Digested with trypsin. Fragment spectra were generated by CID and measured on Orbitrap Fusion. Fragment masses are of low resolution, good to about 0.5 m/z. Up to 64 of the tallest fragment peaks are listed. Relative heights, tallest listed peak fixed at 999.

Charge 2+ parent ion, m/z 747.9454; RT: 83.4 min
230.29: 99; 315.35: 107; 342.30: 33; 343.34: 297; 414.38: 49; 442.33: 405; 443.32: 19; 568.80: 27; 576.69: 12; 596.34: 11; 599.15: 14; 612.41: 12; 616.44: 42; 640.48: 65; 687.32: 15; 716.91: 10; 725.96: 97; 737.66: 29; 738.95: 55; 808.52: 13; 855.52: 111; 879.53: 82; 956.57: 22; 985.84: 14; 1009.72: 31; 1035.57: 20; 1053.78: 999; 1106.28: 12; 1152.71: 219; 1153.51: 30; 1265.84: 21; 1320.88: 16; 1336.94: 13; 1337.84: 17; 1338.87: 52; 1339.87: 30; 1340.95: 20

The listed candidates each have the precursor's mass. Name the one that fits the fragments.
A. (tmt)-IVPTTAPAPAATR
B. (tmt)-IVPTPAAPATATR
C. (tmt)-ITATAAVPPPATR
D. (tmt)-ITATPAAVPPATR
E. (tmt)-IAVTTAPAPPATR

It is B, (tmt)-IVPTPAAPATATR.

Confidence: almost certain
Annotation: 315.35 [a1+]; 343.34 [b1+]; 414.38 [a2+]; 442.33 [b2+]; 443.32 [b2+ isotope]; 616.44 [y6+]; 640.48 [b4+]; 737.66 [b5+]; 738.95 [precursor-H2O++]; 808.52 [b6+]; 855.52 [y9+]; 879.53 [b7+]; 956.57 [y10+]; 1035.57 [y11-H2O+]; 1053.78 [y11+]; 1152.71 [y12+]; 1153.51 [y12+ isotope]; 1320.88 [b12+]